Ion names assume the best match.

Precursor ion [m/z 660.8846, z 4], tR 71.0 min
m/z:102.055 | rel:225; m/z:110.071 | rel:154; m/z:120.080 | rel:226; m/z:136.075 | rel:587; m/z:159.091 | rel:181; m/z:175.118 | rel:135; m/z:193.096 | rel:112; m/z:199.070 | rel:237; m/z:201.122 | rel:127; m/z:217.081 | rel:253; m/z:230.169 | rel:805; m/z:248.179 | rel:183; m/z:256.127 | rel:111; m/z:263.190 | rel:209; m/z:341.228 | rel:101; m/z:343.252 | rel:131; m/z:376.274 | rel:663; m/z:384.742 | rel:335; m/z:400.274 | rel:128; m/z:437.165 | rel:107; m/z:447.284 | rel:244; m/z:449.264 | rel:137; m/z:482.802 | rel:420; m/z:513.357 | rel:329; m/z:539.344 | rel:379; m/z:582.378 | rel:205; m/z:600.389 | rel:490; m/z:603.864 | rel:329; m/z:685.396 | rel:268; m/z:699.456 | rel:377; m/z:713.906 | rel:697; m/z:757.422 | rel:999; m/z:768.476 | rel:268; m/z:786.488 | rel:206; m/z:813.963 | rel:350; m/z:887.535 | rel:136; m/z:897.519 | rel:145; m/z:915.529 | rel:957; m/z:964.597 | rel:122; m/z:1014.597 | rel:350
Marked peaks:
y1 +K[+229.1629]	376.274
y3++ +C[+57.0215]K[+229.1629]	447.284
y4 +A	964.597
y4++	482.802
y5++ +I	539.344
y6++ +E	603.864
y7++ +Y	685.396
y8++ +G	713.906
y9++ +S	757.422
y10++ +I	813.963
b1 +[+229.1629]-I	343.252
b2 +G	400.274
b3 +L	513.357
b4 +S	600.389
b5 +V	699.456
b6 +S	786.488
b7 +E	915.529
b8 +V	1014.597
b4-H2O	582.378
b6-H2O	768.476
b7-H2O	897.519
a7	887.535
int. SE-H2O	199.070
int. LS	201.122
int. SE	217.081
int. SGYE	437.165
immonium E	102.055
immonium Y	136.075
cleaved tag	230.169
Candidate: [+229.1629]-IGLSVSEVISGYEIAC[+57.0215]K[+229.1629]K[+229.1629]
Est. probability: 99%
Could also be: none close
PTMs: a TMT 6/10/11-plex tag on the N-terminus, carbamidomethylation on C16, a TMT 6/10/11-plex tag on K17 and a TMT 6/10/11-plex tag on K18
Chemical formula: C110[13C]12H205N24[15N]3O34S
Intensity explained: 85%
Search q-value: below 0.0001

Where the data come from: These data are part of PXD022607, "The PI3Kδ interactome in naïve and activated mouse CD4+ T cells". Sample organism: Mus musculus. Enzymatic digestion was performed using trypsin. Acquisition: HCD on Q Exactive Plus.